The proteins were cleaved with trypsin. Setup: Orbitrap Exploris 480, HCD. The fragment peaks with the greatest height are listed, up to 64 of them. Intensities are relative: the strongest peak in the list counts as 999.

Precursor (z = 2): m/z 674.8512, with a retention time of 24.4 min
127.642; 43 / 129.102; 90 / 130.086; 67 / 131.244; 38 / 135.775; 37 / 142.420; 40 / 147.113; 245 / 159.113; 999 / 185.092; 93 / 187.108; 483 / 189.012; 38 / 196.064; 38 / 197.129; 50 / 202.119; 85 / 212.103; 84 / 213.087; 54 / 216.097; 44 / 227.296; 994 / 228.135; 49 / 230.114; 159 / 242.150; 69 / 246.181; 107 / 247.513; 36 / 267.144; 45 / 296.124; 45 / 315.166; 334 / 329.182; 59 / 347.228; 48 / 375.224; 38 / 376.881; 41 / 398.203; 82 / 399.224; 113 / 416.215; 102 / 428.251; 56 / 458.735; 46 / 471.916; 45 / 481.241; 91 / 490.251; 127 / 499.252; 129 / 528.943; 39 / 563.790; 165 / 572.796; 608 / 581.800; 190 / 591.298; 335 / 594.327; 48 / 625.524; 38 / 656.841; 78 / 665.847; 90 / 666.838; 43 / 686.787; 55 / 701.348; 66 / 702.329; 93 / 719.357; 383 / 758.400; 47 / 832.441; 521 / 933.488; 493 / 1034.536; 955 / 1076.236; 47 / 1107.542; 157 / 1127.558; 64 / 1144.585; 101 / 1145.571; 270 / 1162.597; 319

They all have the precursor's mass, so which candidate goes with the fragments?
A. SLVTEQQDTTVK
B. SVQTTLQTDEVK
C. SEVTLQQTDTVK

B (SVQTTLQTDEVK).

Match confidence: 99%
Annotated peaks:
y1-H2O	129.102
y1-NH3	130.086
y1	147.113
a2	159.113
b2	187.108
internal QT-CO	202.119
internal QT-H2O	212.103
internal VQ	228.135
internal QT	230.114
internal LQ	242.150
y2	246.181
b3	315.166
internal VQT	329.182
y3	375.224
b4-H2O	398.203
b4	416.215
y8-NH3++	458.735
y4	490.251
b5-H2O	499.252
y10-H2O++	572.796
y10++	581.800
y5	591.298
parent-H2O++	665.847
y6-H2O	701.348
y6-NH3	702.329
y6	719.357
b7	758.400
y7	832.441
y8	933.488
y9	1034.536
y10-H2O	1144.585
y10-NH3	1145.571
y10	1162.597